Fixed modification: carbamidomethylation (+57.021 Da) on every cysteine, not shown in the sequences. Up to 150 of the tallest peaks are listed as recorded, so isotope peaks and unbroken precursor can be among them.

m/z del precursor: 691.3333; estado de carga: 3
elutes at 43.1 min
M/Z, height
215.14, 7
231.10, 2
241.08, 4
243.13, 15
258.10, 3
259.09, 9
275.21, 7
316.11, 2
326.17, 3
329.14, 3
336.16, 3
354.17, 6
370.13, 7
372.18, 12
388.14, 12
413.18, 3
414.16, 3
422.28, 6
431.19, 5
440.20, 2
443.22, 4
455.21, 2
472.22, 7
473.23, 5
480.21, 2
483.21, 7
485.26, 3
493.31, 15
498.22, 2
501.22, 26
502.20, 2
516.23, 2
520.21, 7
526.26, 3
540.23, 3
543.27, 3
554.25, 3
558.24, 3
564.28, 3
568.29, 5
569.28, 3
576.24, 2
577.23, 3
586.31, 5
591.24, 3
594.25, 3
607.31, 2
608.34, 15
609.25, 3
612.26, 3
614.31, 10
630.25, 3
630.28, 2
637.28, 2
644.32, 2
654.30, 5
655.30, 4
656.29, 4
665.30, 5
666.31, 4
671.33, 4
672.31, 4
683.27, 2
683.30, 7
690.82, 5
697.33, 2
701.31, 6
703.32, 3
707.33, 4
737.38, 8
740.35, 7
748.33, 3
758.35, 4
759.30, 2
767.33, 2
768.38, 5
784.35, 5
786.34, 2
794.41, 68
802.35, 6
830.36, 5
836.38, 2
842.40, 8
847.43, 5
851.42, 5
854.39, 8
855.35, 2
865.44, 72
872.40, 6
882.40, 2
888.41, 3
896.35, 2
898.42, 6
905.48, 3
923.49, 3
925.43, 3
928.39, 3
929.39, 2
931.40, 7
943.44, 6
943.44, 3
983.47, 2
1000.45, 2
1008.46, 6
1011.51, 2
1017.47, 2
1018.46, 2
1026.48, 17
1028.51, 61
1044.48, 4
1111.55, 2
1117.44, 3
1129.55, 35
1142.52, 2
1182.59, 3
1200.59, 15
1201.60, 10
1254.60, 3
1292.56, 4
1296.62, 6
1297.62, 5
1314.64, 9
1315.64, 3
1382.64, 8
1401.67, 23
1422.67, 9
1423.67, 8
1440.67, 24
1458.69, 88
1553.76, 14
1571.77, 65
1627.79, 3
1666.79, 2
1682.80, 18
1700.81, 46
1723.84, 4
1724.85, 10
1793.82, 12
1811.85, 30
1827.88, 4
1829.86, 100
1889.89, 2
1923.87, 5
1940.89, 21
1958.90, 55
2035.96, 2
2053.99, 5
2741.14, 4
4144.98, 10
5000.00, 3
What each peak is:
- 275.21: y2+ +KK
- 422.28: y3+ +F
- 493.31: y4+ +A
- 608.34: y5+ +D
- 737.38: y6+ +E
- 794.41: y7+ +G
- 865.44: y8+ +A
- 1028.51: y9+ +Y
- 1129.55: y10+ +T
- 1200.59: y11+ +A
- 1314.64: y12+ +N
- 1401.67: y13+ +S
- 1458.69: y14+ +G
- 1571.77: y15+ +L
- 1700.81: y16+ +E
- 1829.86: y17+ +E
- 1958.90: y18+ +E
- 243.13: b2+ +IE
- 372.18: b3+ +E
- 501.22: b4+ +E
- 614.31: b5+ +L
- 671.33: b6+ +G
- 758.35: b7+ +S
- 872.40: b8+ +N
- 943.44: b9+ +A
- 1044.48: b10+ +T
- 847.43: y8-H2O+
- 1111.55: y10-H2O+
- 1182.59: y11-H2O+
- 1296.62: y12-H2O+
- 1440.67: y14-H2O+
- 1553.76: y15-H2O+
- 1682.80: y16-H2O+
- 842.40: y16-NH3++
- 1811.85: y17-H2O+
- 1940.89: y18-H2O+
- 354.17: b3-H2O+
- 483.21: b4-H2O+
- 740.35: b7-H2O+
- 854.39: b8-H2O+
- 925.43: b9-H2O+
- 1026.48: b10-H2O+
- 215.14: a2+
- 473.23: a4+
- 586.31: a5+
- 231.10: EE-CO internal
- 241.08: EE-H2O internal
- 259.09: EE internal
- 336.16: ATY internal
- 370.13: EEE-H2O internal
- 388.14: EEE internal
- 1201.60: y11+ 13C
- 1297.62: y12-H2O+ 13C
- 1315.64: y12+ 13C
Assignment: IEEELGSNATYAGEDAFKK
Estimated confidence: confident
Modifications: none; Error: +1.7 ppm; Explained intensity: 74%; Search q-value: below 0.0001; From protein: Enolase (OKA104_LOCUS3415, A0A815GCP4); Residues: 417-435

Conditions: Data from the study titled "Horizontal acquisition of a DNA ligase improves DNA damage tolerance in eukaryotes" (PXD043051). Species: Adineta vaga. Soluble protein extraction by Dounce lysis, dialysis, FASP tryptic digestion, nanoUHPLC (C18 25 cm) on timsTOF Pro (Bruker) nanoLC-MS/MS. Protease for the digest: trypsin. Spectra from timsTOF Pro.